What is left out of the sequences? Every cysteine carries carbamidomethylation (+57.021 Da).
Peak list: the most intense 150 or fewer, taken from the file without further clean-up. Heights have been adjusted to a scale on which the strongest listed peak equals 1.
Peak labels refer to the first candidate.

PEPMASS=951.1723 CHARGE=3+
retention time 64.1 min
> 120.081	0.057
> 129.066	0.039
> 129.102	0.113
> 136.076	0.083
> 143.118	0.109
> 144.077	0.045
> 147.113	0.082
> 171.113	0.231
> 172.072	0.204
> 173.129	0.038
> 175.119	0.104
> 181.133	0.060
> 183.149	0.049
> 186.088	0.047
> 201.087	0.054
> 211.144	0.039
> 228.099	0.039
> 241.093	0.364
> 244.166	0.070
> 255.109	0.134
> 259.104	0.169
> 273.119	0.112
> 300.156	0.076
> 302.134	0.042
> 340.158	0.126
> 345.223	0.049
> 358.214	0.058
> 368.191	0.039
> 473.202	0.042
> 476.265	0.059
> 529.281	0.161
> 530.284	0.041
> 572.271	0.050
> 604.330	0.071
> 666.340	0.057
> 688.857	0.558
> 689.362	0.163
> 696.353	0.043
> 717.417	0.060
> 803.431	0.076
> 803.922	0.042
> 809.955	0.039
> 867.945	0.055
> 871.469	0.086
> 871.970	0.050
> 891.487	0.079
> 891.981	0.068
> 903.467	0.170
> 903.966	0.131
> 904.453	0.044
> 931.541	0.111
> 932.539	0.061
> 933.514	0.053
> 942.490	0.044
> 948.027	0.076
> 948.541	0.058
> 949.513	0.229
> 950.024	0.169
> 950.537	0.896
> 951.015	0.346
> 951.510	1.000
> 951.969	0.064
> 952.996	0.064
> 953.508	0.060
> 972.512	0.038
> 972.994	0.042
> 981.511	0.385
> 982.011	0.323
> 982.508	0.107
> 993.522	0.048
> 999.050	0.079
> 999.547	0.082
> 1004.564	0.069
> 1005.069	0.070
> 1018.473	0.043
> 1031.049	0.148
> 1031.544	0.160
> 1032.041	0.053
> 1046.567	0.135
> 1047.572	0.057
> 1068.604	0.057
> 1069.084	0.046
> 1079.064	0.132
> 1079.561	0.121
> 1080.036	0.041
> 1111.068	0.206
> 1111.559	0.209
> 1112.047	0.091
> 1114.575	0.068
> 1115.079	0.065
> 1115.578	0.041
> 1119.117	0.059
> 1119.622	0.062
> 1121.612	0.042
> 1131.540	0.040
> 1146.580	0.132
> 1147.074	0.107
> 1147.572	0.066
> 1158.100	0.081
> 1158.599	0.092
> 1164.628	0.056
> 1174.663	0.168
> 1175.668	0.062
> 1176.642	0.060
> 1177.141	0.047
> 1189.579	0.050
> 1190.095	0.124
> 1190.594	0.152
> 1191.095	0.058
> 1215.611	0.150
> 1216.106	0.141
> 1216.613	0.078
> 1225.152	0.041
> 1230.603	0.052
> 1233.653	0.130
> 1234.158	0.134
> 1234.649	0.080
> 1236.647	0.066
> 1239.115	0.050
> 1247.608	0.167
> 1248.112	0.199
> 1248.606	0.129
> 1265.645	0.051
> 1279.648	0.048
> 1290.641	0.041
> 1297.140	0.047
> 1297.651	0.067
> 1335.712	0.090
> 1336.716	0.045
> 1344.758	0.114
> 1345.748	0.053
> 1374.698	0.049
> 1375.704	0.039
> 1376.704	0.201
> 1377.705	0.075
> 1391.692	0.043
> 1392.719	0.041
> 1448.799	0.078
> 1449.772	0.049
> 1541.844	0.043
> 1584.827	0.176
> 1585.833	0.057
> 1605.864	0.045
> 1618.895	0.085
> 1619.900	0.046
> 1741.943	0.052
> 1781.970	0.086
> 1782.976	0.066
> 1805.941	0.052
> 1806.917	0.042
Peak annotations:
m/z 147.113: y1
m/z 244.166: y2
m/z 529.281: y5
m/z 666.340: y6
m/z 993.522: y9
m/z 1121.612: y10
m/z 1236.647: y11
m/z 1335.712: y12
m/z 1448.799: y13
m/z 1618.895: y15
m/z 809.955: y15 2+
m/z 1781.970: y16
m/z 891.487: y16 2+
m/z 948.027: y17 2+
m/z 1004.564: y18 2+
m/z 1068.604: y19 2+
m/z 1119.117: y20 2+
m/z 1176.642: y21 2+
m/z 1233.653: y22 2+
m/z 129.066: b2
m/z 186.088: b3
m/z 273.119: b4
m/z 1290.641: b13
m/z 129.102: y1-H2O
m/z 1225.152: y22-NH3 2+
m/z 255.109: b4-H2O
m/z 368.191: b5-H2O
m/z 1215.611: b12-H2O
m/z 136.076: immonium Y
m/z 530.284: y5 M+1
m/z 891.981: y16 2+ M+1
m/z 1005.069: y18 2+ M+1
m/z 1119.622: y20 2+ M+1
m/z 1177.141: y21 2+ M+1
m/z 1216.613: b12-H2O M+1
m/z 1234.158: y22 2+ M+1
m/z 1234.649: y22 2+ M+2
m/z 1336.716: y12 M+1
m/z 1619.900: y15 M+1
m/z 1782.976: y16 M+1
Top hit: AGGSINDTQLIYGIIVDKEVVHPGMPK (0.99)
PTMs: none; Chemical formula: C127H207N33O39S; Theoretical neutral mass: 2850.4950 Da; Error: +0.0 ppm; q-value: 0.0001

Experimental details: The sample: organism: Metallosphaera javensis; material: whole cells; treatment: none (host monoculture). The protease used was trypsin. Run on Orbitrap Exploris 480, fragmented with HCD.